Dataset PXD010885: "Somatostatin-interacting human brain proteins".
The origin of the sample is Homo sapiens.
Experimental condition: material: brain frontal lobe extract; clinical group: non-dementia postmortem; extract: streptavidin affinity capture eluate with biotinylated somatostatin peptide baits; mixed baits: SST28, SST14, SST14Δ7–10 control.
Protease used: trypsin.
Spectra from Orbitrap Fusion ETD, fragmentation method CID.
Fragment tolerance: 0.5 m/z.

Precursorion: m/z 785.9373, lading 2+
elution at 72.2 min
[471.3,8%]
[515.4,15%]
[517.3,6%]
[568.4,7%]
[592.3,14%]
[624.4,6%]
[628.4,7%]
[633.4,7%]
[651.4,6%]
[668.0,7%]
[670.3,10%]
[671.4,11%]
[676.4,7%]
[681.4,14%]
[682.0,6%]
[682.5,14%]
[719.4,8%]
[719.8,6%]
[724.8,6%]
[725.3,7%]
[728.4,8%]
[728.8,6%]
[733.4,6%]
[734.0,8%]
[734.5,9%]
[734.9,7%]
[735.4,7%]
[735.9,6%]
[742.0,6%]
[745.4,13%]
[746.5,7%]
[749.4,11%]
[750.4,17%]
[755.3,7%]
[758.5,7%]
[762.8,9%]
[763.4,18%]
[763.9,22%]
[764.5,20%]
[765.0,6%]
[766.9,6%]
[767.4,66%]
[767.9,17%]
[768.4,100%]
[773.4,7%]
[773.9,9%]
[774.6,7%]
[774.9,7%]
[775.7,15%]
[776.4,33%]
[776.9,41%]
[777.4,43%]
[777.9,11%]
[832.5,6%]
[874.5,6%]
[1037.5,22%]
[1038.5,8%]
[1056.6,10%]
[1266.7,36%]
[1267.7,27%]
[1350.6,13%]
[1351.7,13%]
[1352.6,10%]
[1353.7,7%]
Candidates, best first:
1. TK(itraq8)YETELNLR | 0.99
PTMs: an iTRAQ 8-plex tag on K2
Molecular formula: C62[13C]7H115N18[15N]O22
Monoisotopic mass: 1569.8669 Da
Mass error: -4.4 ppm
Intensity explained: 22%
Backbone bonds with an ion: 4 of 9
Protein's organism: Homo sapiens
Precursor neutral mass: 1569.860 Da
Explained peaks:
  515.4 y4
  745.4 y6
  874.5 y7
  1037.5 y8
  1056.6 b6
  728.4 y6-NH3
  517.3 b2-NH3
  1266.7 b8-NH3
  777.4 precursor-H2O++
  746.5 y6 isotope
  1267.7 b8-NH3 isotope